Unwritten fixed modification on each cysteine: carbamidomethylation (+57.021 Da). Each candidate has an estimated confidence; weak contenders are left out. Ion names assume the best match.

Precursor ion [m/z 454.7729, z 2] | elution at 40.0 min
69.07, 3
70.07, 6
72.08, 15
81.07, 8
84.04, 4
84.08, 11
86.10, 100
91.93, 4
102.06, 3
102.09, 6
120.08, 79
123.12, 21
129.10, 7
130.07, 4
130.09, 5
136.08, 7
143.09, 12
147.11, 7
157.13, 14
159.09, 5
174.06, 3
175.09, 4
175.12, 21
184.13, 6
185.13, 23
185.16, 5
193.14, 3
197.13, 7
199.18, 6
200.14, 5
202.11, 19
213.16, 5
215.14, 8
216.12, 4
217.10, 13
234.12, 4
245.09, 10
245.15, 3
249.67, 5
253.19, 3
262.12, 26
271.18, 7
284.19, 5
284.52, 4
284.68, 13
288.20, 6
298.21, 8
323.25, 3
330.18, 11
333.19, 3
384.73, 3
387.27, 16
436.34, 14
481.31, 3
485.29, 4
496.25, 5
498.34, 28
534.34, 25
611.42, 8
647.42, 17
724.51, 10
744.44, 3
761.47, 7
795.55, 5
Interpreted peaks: V immonium at 72.08, L/I immonium at 86.10, F immonium at 120.08, y1+ at 175.12, internal-VL-CO at 185.16, internal-VL at 213.16, a2+ at 234.12, b2-NH3+ at 245.09, b2+ at 262.12, y2-NH3+ at 271.18, y2+ at 288.20, y3+ at 387.27, y4+ at 534.34, y5+ at 647.42, y6-NH3+ at 744.44, y6+ at 761.47
Matches:
1) FNIFVLR (confidence 0.99)
Molecular formula: C45H69N11O9
Precursor mass error: +3.6 ppm
Share of listed intensity explained: 49%
Bonds covered: 6 of 6
Organism: Acetivibrio thermocellus

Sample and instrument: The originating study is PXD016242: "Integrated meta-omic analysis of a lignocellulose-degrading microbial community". The sample: organism: SEM1b microbial consortium (Ruminiclostridium thermocellum, Coprothermobacter proteolyticus, Methanothermobacter thermautotrophicus and others); material: cells from culture; medium: spruce cellulose medium; time: 13 h. Digestion: trypsin. Instrument: Q Exactive, HCD.